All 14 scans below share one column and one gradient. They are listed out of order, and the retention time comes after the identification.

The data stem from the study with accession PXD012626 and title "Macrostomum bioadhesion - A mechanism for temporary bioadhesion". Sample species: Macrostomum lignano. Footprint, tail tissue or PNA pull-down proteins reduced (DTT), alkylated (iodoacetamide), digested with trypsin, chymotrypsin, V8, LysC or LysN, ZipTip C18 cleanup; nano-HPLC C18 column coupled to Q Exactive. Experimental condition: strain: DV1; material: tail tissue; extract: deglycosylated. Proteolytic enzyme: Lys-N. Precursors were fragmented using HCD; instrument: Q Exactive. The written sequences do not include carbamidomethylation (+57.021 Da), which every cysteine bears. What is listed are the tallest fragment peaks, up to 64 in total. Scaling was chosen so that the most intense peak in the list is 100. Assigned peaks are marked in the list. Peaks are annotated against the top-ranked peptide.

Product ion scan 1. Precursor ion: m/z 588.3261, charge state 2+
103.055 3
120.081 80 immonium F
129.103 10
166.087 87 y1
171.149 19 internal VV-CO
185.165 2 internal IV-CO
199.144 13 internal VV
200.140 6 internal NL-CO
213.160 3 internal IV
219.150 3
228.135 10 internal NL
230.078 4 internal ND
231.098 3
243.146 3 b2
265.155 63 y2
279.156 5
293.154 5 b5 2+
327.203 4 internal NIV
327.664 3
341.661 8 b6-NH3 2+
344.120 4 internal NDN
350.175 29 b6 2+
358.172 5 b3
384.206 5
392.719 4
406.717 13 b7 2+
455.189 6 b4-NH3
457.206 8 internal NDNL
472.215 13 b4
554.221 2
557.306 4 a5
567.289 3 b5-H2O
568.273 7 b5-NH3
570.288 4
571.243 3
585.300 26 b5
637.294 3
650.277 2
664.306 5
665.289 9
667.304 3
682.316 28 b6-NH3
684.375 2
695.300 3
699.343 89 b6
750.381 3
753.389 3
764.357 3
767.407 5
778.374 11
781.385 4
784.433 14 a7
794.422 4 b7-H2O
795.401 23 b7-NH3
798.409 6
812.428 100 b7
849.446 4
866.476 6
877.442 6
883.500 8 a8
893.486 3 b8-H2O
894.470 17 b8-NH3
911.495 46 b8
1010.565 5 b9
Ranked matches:
1) KNDNLNIVVF, 0.99
Retention time: 46.8 min

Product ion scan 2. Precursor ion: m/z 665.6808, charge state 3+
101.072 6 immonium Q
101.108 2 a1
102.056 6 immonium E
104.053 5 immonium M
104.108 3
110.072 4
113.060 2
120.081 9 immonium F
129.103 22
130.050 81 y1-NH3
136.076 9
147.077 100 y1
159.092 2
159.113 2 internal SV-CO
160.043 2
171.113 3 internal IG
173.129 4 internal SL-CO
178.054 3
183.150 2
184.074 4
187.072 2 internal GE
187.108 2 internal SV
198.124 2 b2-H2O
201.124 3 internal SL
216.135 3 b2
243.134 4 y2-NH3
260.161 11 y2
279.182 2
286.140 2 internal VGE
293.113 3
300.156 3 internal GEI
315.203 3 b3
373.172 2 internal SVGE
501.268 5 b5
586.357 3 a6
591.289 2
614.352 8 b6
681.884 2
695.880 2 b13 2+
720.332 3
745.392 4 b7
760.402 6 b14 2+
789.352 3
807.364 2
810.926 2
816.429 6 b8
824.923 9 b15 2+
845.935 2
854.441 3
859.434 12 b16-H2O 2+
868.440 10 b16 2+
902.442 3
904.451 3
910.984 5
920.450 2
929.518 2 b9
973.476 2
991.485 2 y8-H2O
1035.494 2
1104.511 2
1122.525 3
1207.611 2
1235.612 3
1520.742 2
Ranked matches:
1) KSVGEIMAIGRTFEESLQ, 0.99
Retention time: 51.7 min

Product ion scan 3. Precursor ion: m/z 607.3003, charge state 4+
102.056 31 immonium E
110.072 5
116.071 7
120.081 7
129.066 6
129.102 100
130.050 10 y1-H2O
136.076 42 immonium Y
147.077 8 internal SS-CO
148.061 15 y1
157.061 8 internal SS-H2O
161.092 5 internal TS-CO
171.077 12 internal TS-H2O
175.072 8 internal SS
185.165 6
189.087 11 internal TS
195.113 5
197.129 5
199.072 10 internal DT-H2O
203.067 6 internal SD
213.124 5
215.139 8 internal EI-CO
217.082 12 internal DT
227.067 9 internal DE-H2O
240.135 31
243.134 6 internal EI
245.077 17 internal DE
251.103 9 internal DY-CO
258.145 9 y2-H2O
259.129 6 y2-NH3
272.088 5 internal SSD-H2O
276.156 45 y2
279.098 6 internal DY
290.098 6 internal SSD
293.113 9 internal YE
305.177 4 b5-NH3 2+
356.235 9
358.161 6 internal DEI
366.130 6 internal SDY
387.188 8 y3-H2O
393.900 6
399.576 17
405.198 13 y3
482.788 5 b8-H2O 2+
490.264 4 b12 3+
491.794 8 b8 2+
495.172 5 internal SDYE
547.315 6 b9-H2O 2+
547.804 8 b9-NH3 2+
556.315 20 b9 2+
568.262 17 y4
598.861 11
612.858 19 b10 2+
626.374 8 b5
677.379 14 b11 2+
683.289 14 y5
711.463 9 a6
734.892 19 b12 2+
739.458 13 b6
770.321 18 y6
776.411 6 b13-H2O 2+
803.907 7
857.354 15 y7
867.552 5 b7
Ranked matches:
1) KRVNQIKDEIEDTSSDYEKE, 0.99
Retention time: 28.7 min

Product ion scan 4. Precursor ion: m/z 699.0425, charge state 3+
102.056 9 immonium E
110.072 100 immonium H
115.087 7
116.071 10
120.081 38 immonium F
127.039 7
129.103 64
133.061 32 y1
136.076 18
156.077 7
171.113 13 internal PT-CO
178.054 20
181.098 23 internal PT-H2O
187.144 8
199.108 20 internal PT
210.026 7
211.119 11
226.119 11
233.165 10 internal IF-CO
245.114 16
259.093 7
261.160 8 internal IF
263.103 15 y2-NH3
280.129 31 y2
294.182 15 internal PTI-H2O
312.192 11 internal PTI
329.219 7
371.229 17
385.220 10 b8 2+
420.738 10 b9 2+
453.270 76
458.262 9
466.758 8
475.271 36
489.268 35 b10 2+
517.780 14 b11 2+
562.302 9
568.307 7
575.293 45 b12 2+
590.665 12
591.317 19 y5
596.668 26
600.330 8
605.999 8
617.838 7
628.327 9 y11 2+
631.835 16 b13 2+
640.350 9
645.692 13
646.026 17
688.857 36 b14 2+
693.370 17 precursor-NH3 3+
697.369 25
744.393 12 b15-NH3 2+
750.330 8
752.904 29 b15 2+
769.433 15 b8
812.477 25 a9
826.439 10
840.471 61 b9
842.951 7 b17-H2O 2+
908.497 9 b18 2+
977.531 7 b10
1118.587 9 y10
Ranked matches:
1) KARAAAEAAHGDLNKPTIFN, 0.99
Retention time: 25.7 min

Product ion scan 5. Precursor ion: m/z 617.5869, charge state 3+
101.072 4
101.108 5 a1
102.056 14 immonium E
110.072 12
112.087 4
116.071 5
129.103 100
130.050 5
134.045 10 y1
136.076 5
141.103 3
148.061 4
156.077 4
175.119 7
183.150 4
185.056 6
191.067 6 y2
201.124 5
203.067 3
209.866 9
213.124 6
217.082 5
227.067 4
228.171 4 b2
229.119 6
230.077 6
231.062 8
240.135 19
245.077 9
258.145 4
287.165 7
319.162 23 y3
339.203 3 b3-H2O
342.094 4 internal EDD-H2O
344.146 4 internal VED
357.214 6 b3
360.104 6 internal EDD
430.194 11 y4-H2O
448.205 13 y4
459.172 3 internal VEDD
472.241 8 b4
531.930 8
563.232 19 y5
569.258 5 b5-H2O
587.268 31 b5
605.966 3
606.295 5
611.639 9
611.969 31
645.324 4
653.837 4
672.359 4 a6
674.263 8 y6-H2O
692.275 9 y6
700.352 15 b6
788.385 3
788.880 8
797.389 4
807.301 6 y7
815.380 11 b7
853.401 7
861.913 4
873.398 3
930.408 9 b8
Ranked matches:
1) KVEDDLDDNDEDEKGD, 0.99
Retention time: 21.3 min

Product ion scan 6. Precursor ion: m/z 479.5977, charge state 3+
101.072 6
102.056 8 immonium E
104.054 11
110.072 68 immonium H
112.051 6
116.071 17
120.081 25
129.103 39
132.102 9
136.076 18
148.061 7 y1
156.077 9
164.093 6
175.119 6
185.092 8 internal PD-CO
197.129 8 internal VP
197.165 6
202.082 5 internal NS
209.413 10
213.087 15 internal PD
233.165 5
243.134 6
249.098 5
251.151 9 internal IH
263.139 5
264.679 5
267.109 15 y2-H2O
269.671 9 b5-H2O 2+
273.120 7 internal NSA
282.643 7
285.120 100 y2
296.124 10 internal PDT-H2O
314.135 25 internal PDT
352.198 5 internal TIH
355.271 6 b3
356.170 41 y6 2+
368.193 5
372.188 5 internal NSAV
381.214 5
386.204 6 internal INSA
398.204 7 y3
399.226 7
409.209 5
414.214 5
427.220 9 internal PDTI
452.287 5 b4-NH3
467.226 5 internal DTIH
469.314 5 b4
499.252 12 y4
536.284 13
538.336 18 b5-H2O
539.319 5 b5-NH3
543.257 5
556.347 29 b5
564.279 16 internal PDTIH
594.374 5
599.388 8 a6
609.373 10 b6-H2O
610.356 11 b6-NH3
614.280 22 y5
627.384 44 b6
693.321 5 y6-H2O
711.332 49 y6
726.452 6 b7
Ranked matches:
1) KLINSAVPDTIHE, 0.99
Retention time: 31.0 min

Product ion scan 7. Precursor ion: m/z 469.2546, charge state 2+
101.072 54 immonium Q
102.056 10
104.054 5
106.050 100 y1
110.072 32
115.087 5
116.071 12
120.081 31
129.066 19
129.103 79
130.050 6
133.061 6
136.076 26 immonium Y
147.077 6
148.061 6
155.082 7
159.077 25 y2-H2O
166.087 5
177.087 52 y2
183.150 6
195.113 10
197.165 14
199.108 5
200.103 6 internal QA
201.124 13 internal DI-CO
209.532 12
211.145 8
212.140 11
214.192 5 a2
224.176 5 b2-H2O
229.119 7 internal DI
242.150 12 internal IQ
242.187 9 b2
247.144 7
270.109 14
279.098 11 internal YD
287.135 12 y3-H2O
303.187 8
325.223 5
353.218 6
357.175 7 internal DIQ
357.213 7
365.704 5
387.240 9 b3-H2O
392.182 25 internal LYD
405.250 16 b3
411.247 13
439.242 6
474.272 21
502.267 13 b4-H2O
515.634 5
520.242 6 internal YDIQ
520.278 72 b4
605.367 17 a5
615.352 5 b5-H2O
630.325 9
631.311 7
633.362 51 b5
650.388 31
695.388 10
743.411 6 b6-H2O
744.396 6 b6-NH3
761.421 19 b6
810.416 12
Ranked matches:
1) KLYDIQAS, 0.99
Retention time: 28.5 min

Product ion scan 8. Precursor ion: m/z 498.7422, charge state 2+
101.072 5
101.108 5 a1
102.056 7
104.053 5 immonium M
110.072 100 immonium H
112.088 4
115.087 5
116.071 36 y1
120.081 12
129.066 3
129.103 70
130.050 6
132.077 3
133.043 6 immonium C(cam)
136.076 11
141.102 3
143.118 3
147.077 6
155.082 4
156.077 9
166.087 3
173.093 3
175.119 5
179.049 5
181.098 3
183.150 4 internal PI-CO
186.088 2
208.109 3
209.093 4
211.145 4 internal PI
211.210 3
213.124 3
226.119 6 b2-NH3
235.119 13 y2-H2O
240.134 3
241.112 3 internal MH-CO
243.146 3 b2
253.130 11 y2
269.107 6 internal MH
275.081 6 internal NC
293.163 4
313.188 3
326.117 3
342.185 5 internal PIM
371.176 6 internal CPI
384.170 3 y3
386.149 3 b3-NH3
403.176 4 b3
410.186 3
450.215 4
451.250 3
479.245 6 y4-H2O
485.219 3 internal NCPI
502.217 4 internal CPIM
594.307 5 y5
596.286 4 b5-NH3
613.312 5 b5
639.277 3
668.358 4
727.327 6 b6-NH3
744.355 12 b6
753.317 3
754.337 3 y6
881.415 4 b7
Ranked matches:
1) KNCPIMHP, 0.99
Retention time: 20.3 min

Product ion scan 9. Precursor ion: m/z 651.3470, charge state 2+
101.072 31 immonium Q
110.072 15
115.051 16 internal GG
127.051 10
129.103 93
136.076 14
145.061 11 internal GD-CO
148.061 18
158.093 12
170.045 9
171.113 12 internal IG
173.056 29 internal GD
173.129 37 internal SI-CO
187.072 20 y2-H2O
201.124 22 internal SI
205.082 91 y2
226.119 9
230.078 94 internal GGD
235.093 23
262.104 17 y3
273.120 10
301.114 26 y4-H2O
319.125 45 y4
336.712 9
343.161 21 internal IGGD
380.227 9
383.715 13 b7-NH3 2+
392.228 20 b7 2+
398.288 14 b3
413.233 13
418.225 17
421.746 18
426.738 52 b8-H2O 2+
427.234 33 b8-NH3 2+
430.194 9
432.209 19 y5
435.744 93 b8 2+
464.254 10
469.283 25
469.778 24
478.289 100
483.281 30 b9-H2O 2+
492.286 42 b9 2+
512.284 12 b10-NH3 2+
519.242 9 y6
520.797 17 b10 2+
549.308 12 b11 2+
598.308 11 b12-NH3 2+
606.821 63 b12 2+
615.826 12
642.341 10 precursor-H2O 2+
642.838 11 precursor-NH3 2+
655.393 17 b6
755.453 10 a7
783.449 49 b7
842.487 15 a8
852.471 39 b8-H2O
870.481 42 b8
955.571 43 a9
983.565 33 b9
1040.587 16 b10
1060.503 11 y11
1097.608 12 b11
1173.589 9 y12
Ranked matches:
1) KLREGAQSIGGDA, 0.99
Retention time: 19.5 min

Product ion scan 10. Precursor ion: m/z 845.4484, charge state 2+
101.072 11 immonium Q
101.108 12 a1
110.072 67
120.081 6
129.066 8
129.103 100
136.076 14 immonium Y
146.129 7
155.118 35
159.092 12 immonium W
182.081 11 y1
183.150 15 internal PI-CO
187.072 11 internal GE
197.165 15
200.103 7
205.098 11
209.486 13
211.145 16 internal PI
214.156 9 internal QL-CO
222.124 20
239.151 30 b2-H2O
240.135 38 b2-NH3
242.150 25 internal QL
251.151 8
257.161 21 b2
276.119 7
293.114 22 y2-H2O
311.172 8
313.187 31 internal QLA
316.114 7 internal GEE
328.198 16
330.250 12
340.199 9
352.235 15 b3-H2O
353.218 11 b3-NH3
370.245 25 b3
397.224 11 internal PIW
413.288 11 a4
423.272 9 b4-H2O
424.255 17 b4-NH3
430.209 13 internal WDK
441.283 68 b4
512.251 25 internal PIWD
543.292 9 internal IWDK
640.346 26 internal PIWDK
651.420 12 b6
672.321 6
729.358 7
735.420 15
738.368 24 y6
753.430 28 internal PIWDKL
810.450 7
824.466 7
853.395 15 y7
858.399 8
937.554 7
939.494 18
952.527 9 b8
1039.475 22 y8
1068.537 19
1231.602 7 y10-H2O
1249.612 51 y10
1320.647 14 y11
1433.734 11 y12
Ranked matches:
1) KQLAPIWDKLGEEY, 0.99
Retention time: 44.2 min

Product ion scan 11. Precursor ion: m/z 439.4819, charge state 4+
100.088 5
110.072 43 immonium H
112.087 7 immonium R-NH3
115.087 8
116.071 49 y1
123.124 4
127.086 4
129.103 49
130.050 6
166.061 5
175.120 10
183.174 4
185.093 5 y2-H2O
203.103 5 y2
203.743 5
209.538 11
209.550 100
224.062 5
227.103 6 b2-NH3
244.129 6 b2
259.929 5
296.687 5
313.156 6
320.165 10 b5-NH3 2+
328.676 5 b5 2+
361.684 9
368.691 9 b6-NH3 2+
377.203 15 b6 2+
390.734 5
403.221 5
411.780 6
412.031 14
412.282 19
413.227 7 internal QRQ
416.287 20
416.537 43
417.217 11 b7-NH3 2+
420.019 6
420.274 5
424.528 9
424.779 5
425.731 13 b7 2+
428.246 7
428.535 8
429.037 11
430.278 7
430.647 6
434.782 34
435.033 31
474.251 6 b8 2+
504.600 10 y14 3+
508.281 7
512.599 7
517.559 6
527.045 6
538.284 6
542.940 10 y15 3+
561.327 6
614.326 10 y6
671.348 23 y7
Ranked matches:
1) KDQRQPPPHGPRTGSP, 0.99
Retention time: 12.7 min

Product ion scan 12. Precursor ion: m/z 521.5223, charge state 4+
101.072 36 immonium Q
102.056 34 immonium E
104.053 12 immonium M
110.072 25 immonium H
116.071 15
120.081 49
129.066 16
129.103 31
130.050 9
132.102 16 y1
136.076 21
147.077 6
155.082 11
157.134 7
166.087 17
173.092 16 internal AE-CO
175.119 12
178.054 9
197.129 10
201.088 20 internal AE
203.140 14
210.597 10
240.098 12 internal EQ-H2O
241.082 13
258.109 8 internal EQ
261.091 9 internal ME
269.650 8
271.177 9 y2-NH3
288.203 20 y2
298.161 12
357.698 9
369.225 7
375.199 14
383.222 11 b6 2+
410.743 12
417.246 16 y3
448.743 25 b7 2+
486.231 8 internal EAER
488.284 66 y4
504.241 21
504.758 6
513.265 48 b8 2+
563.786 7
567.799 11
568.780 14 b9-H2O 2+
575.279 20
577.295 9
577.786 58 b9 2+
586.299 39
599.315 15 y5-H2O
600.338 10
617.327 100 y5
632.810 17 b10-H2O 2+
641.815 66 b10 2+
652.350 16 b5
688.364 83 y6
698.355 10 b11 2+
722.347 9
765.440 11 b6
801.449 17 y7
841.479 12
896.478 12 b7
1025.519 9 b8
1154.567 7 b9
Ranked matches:
1) KRHTELMEEQLAEAERL, 0.99
Retention time: 36.1 min

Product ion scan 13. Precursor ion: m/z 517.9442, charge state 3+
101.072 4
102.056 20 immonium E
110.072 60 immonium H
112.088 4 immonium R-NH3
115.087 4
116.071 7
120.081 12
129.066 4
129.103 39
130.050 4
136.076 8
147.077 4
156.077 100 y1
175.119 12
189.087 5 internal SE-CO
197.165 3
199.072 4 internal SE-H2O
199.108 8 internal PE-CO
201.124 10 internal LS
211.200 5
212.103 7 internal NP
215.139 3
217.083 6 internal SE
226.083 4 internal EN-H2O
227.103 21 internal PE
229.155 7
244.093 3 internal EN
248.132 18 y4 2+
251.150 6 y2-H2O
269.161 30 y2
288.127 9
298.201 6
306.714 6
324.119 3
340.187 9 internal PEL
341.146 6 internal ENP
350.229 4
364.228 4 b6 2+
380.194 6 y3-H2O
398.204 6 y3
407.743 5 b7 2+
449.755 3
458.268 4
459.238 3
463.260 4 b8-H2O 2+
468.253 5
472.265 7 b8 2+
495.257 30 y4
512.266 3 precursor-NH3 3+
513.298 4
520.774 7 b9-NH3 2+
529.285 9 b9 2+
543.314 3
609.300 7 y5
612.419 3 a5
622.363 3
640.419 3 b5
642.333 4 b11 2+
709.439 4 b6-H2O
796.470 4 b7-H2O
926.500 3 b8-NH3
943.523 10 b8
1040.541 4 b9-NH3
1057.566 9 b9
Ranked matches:
1) KLRELSSENPELH, 0.99
Retention time: 23.6 min

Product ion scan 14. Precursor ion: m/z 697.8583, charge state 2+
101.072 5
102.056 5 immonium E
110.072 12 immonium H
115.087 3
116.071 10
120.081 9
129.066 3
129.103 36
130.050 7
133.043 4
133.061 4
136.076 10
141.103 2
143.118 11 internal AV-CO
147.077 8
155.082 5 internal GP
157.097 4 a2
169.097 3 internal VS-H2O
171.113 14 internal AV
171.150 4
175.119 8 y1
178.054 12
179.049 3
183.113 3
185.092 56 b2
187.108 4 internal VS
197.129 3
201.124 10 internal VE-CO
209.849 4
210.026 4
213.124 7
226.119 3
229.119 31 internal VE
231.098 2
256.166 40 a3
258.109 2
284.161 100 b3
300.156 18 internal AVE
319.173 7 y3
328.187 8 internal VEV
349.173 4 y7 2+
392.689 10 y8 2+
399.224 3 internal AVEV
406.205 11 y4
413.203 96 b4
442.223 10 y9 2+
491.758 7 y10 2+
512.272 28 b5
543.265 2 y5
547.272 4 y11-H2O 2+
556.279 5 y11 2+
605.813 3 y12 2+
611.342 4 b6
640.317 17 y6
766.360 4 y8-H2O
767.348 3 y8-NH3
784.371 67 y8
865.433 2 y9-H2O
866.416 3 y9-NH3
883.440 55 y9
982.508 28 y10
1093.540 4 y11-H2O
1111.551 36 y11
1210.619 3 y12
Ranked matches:
1) [+42.0106]-AAVEVVSGPHSGSR, 0.99
Retention time: 29.4 min